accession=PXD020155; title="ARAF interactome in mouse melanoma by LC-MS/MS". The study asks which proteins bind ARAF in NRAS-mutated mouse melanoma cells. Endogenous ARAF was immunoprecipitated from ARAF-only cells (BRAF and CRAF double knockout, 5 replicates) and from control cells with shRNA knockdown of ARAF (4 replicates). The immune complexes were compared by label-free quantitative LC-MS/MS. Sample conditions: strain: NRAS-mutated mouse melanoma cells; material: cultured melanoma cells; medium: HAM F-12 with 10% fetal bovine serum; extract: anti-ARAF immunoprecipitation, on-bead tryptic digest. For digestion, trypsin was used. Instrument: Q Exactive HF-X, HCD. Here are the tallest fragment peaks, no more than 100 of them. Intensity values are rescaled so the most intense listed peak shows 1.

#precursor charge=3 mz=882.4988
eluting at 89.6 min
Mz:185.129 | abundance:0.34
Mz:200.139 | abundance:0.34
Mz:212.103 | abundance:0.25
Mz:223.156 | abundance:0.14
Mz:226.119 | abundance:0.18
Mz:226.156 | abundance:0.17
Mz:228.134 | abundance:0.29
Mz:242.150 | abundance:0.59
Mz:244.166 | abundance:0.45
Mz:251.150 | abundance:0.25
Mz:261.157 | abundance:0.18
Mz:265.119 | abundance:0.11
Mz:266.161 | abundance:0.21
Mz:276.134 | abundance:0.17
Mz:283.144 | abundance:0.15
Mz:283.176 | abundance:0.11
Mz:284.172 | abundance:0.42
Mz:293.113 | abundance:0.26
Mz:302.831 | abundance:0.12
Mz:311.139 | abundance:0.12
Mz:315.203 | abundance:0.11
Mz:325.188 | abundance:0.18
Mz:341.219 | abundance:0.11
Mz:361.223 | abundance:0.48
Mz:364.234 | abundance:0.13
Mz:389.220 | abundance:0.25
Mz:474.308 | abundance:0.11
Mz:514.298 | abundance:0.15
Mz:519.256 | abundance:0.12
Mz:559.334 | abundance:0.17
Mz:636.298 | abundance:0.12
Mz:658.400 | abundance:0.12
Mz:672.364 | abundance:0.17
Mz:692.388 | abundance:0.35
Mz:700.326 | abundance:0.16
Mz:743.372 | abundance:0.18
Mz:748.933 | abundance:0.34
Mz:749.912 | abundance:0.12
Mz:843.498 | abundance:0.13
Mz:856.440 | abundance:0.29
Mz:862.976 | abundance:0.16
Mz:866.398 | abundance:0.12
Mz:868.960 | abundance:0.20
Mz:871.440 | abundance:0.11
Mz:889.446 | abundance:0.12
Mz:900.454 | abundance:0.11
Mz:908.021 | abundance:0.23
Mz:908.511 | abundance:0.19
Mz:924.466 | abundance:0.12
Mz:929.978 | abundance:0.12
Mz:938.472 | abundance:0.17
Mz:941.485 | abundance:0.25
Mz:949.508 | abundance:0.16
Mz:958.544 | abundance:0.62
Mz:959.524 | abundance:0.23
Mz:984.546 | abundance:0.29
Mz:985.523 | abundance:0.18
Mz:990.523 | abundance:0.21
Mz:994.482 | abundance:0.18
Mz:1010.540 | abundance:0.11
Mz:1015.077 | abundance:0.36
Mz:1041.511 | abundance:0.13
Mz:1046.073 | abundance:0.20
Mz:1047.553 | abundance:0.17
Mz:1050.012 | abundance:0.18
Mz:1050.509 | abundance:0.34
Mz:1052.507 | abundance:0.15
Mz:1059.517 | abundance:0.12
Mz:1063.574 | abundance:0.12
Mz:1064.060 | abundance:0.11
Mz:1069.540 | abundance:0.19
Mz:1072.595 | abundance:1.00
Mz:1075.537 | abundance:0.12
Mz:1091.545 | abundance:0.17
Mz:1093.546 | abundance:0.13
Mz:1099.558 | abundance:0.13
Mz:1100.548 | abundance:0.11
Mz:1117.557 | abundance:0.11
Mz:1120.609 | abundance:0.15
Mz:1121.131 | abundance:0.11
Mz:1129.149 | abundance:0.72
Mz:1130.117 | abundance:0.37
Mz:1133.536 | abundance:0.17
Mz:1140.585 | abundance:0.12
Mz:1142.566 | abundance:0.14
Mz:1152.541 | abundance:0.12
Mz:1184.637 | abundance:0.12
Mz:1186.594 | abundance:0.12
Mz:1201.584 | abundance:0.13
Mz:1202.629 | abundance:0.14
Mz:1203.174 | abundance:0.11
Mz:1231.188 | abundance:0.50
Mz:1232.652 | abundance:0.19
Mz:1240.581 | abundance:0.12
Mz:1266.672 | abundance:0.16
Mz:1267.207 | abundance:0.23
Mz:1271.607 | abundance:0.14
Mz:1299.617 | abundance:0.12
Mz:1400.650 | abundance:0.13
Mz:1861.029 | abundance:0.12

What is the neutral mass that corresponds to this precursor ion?
From (m/z − 1.00728) × 3 we get 2644.475 Da.

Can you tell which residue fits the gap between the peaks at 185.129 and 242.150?
The match is glycine (G): gap 57.021, residue mass 57.021.

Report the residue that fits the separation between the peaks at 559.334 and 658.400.
The peaks are 99.066 apart, matching valine (V) with residue mass 99.068.

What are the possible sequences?
#1 LAGFLDLTEQEFRIQLLVFKHK: 99%

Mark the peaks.
185.129 -> b(2); 242.150 -> b(3); 266.161 -> y(2)-H2O; 276.134 -> int. AGF; 284.172 -> y(2); 361.223 -> a(4); 389.220 -> b(4); 559.334 -> y(4); 658.400 -> y(5); 843.498 -> y(13)++; 908.021 -> y(14)++; 958.544 -> y(15)++; 985.523 -> b(17)-H2O++; 1015.077 -> y(16)++; 1063.574 -> y(17)-H2O++; 1072.595 -> y(17)++; 1120.609 -> y(18)-NH3++; 1129.149 -> y(18)++; 1231.188 -> y(20)++

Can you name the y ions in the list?
y2, y4, y5, y13, y14, y15, y16, y17, y18 and y20.